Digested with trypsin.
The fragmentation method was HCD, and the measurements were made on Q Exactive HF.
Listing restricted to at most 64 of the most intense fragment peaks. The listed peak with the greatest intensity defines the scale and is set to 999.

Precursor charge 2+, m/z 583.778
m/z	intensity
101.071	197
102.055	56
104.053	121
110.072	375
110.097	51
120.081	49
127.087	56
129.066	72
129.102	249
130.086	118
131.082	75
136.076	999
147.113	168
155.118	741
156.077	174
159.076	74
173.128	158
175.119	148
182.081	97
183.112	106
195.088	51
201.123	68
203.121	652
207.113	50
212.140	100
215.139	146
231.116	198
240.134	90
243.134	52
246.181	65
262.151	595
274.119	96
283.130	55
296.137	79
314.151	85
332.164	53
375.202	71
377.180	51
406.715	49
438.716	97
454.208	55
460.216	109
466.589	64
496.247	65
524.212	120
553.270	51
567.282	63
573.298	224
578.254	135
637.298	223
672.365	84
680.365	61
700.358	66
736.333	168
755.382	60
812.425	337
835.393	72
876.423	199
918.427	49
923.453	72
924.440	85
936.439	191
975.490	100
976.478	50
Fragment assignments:
y1 +Y 182.081
y2 +T 283.130
y5 +HGT 578.254
y8 +VGT 835.393
y9 +T 936.439
b2 +VM 231.116
b3 +T 332.164
y9-18 918.427
b3-18 314.151
a2 203.121
internal GTH 296.137
imm(M) 104.053
imm(H) 110.072
imm(Y) 136.076
Best candidate: VMTVGTHGTTY, probability 85%; anything else, probability 15%
Modifications: none; Monoisotopic mass: 1165.5438 Da; Share of listed intensity explained: 33%; Cleavages seen: 5 of 10; Precursor neutral mass: 1165.541 Da; Termini: one end was not made by the enzyme; Residues the ladder does not order: V1-M2, V4-T6, H7-T9